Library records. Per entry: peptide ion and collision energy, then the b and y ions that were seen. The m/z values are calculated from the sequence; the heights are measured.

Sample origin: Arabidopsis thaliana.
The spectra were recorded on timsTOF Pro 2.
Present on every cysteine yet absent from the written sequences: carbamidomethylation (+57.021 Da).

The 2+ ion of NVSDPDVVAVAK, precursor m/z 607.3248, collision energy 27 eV
> 487.324 429 (y5+)
> 586.392 999 (y6+)
> 701.419 607 (y7+)
> 798.472 877 (y8+)
> 913.499 411 (y9+)
> 1000.531 600 (y10+)
> 1099.599 558 (y11+)

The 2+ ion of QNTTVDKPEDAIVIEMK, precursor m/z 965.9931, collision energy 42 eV
> 278.153 258 (y2+)
> 407.196 523 (y3+)
> 520.280 843 (y4+)
> 619.348 822 (y5+)
> 659.299 639 (b6+)
> 787.394 408 (b7+)
> 803.470 557 (y7+)
> 1128.517 387 (b10+)
> 1144.592 999 (y10+)
> 1199.554 428 (b11+)
> 1312.638 292 (b12+)
> 1486.782 61 (y13+)
> 1524.790 415 (b14+)

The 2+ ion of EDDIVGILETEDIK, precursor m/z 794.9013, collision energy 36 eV
> 360.104 739 (b3+)
> 473.188 719 (b4+)
> 504.266 666 (y4+)
> 629.278 853 (b6+)
> 734.357 67 (y6+)
> 742.362 966 (b7+)
> 847.441 653 (y7+)
> 855.446 300 (b8+)
> 960.525 393 (y8+)
> 1017.546 999 (y9+)
> 1116.615 266 (y10+)

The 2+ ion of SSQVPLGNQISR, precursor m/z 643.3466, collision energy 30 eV
> 262.151 719 (y2+)
> 303.130 889 (b3+)
> 402.198 593 (b4+)
> 503.294 931 (y4+)
> 612.335 686 (b6+)
> 674.358 948 (y6+)
> 787.442 440 (y7+)
> 884.495 957 (y8+)
> 983.563 999 (y9+)
> 1111.622 787 (y10+)

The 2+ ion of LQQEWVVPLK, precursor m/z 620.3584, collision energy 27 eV
> 357.250 858 (y3+)
> 456.318 807 (y4+)
> 499.251 816 (b4+)
> 555.386 999 (y5+)
> 685.330 766 (b5+)
> 741.466 624 (y6+)
> 784.399 682 (b6+)
> 870.508 974 (y7+)
> 883.467 907 (b7+)
> 980.520 549 (b8+)
> 998.567 974 (y8+)

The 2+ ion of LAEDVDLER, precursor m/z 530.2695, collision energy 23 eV
> 304.162 346 (y2+)
> 429.198 421 (b4+)
> 532.273 783 (y4+)
> 631.341 729 (y5+)
> 746.368 707 (y6+)
> 756.377 519 (b7+)
> 875.411 999 (y7+)
> 946.448 297 (y8+)

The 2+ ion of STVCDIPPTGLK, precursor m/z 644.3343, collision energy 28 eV
> 563.213 502 (b5+)
> 612.372 999 (y6+)
> 676.297 443 (b6+)
> 725.456 615 (y7+)
> 840.483 579 (y8+)
> 1000.513 491 (y9+)
> 1099.582 360 (y10+)

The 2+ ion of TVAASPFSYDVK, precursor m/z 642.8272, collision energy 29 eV
> 272.160 659 (b3+)
> 524.271 961 (y4+)
> 758.372 594 (y6+)
> 855.425 933 (y7+)
> 942.457 923 (y8+)
> 1013.494 547 (y9+)
> 1039.473 735 (b10+)
> 1084.531 999 (y10+)

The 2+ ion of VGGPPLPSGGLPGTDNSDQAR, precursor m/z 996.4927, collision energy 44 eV
> 521.308 435 (b6+)
> 576.274 537 (y5+)
> 618.361 673 (b7+)
> 932.520 999 (b11+)
> 963.413 292 (y9+)
> 1060.465 394 (y10+)
> 1471.677 415 (y15+)